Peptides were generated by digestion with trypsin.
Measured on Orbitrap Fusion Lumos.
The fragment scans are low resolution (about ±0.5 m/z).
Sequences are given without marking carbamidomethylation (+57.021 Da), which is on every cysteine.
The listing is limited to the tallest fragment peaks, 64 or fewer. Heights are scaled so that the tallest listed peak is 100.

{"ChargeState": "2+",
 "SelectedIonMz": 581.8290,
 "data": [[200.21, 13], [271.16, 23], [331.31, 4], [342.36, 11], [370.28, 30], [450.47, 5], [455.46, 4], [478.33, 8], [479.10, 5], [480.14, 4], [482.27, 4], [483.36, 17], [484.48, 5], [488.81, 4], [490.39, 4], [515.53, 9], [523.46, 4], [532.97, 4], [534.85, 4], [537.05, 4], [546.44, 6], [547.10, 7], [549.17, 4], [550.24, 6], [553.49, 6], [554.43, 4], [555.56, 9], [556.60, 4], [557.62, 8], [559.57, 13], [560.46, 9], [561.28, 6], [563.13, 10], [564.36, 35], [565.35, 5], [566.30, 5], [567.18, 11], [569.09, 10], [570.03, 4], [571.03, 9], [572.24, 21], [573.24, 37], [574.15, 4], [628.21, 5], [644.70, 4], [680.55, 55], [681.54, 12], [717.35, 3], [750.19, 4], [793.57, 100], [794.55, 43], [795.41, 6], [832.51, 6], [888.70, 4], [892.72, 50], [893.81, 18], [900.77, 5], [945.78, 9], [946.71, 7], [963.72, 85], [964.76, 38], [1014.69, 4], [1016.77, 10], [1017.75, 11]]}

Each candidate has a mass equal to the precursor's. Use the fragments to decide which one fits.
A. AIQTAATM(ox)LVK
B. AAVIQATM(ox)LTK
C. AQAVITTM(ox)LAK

Answer: C (AQAVITTM(ox)LAK). In terms of matched b and y ions, the counts are 3 for A, 5 for B and 15 for C.

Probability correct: 99%
What each peak is: b2 = 200.21; b3 = 271.16; y3 = 331.31; a4 = 342.36; b4 = 370.28; a5 = 455.46; y4 = 478.33; b5 = 483.36; b5 isotope = 484.48; y10++ = 546.44; precursor-H2O++ = 573.24; y6 = 680.55; y6 isotope = 681.54; y7 = 793.57; y7 isotope = 794.55; b8 = 832.51; y8 = 892.72; y8 isotope = 893.81; b9 = 945.78; y9 = 963.72; y9 isotope = 964.76; b10 = 1016.77